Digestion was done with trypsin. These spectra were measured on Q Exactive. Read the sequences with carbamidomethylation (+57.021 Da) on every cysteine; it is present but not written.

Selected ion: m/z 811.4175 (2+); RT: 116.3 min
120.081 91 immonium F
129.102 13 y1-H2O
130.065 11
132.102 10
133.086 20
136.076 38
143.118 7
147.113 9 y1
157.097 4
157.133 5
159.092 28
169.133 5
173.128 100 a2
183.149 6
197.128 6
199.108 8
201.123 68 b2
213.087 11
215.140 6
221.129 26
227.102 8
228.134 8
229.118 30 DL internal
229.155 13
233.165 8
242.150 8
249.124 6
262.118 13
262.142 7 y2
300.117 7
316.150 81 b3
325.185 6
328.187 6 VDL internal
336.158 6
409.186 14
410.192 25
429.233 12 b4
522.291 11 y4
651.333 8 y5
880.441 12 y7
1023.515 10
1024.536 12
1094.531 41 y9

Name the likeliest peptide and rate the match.
* TVDLVDVTQEFLDK: 99%